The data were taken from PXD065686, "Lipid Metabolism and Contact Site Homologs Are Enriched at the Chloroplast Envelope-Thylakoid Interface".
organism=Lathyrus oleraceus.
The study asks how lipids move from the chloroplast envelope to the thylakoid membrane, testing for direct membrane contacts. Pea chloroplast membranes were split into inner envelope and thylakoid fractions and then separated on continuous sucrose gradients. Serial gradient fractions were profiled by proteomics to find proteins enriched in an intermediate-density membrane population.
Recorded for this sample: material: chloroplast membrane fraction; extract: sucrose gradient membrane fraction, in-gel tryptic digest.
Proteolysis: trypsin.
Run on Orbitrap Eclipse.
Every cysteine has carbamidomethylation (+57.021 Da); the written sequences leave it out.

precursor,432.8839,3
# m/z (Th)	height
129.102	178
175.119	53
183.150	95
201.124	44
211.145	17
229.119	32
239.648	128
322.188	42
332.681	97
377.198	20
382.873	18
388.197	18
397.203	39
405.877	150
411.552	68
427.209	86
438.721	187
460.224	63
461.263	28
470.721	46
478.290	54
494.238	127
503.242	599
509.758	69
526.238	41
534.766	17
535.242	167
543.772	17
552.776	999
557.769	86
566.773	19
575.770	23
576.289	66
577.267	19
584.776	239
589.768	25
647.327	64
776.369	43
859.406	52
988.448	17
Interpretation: KVEM(ox)EADRFR
Match confidence: confident
Elemental formula: C54H89N17O18S | Calculated mass: 1295.6292 Da | Precursor error: +0.5 ppm | Matched intensity: 75% | Bonds covered: 8 of 9 | Observed mass: 1295.630 Da | Order taken from the database: A6-D7
Fragment assignments:
552.776 y9-CH4SO(2+)
503.242 y8-CH4SO(2+)
584.776 y9(2+)
438.721 y7-CH4SO(2+)
535.242 y8(2+)
239.648 y3(2+)
332.681 y5(2+)
427.209 prec-NH3(3+)
411.552 prec-CH4SO(3+)
576.289 y4-NH3
647.327 y5-NH3
478.290 y3
175.119 y1
470.721 y7(2+)
776.369 y6-NH3
322.188 y2
526.238 y8-H2O(2+)
397.203 y6(2+)
461.263 y3-NH3
575.770 y9-H2O(2+)
388.197 y6-H2O(2+)
211.145 b2-NH3